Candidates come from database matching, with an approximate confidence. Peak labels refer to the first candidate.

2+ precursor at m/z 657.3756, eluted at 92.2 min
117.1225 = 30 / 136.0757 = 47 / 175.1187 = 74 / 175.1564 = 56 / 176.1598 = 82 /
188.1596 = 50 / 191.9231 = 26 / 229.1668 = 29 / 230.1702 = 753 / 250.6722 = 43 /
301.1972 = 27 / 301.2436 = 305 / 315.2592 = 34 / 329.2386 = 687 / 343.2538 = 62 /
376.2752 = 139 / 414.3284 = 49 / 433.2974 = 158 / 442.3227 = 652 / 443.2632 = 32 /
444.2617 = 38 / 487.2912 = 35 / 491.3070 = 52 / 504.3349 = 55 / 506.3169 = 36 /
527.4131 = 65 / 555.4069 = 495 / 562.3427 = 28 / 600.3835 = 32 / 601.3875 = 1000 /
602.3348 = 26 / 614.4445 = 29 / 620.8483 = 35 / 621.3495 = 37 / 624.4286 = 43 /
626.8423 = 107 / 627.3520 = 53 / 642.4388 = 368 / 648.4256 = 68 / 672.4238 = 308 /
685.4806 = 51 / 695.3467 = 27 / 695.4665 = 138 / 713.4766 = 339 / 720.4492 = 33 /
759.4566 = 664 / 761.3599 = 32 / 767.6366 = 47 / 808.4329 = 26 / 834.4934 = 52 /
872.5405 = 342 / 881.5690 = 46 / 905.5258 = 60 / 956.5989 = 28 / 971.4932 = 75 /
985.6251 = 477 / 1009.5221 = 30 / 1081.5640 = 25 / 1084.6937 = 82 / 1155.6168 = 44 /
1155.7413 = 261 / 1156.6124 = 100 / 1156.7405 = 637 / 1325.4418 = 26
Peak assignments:
m/z 601.3875: b3-18
m/z 230.1702: whole tag
m/z 971.4932: y8
m/z 175.1187: y1
m/z 343.2538: b1
m/z 905.5258: b6
m/z 834.4934: b5
m/z 136.0757: imm Y
m/z 506.3169: b2
m/z 315.2592: a1
m/z 720.4492: b4
m/z 695.3467: y6
m/z 808.4329: y7
Candidate: [TMT6plex]-LYLTNAYAR, 99%
Calculated mass: 1312.7342 Da
Mass error: +1.8 ppm
Bonds covered: 7 of 8
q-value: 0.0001
Stretches of unproven order: Y7-A8
Likely co-fragmented peptide: [TMT6plex]-VLISAPAGK[TMT6plex] (2+, m/z 657.43): y1 376.2752, y2 433.2974, b2 442.3227, y3 504.3349, b3 555.4069, b4 642.4388, y5 672.4238, b5 713.4766, y6 759.4566, y7 872.5405, b7 881.5690, y8 985.6251

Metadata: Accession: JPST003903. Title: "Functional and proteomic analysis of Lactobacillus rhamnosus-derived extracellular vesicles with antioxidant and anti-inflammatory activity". The biological material was derived from Lacticaseibacillus rhamnosus. The sample: strain: BS-Pro-8 (KCTC 15876BP); material: bacterial vesicles (extracellular vesicles and cell-derived vesicles, pooled); method: TMT 6-plex, nano-LC C18, Orbitrap Exploris 480; tmt channels: extracellular vesicles and cell-derived vesicles. The protease here was trypsin. Precursor fragmentation: HCD.